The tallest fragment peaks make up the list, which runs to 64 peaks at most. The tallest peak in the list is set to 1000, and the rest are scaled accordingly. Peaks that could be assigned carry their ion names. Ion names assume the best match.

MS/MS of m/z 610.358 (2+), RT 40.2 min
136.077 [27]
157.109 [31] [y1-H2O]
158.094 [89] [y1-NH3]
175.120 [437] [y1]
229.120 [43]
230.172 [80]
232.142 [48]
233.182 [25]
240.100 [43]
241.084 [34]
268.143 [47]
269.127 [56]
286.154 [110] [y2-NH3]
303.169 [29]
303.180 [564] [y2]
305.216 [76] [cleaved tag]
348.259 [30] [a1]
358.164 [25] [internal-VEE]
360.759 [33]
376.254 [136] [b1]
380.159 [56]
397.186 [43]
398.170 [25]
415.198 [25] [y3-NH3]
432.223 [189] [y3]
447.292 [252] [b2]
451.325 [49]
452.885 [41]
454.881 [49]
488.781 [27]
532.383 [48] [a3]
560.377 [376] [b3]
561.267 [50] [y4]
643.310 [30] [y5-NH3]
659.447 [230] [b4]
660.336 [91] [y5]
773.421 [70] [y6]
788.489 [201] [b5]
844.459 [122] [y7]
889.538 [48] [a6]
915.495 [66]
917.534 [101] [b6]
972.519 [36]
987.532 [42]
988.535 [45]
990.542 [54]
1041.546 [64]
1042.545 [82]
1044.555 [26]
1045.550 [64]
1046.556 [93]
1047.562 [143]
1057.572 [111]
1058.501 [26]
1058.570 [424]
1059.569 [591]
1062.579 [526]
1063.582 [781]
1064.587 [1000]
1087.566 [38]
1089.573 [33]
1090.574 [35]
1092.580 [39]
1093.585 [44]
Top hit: [+304.2071]-AAIVEEQR
Probability: 0.99
Other candidates: none
PTMs: a TMTpro tag on the N-terminus | Calculated monoisotopic mass: 1218.6893 Da | Intensity explained: 39% | Bond coverage: 7 of 7 | Protein match: Coiled-coil domain-containing protein 91 (Ccdc91, Q9D8L5) | Position in protein: 373-380 | Measured neutral mass: 1218.701 Da

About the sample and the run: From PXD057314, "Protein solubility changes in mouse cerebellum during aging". organism=Mus musculus. Sample details: run type: fraction series; material: cerebellum; fraction: 42. Enzymatic digestion was performed using trypsin. Spectra from Orbitrap Exploris 480, fragmentation method HCD.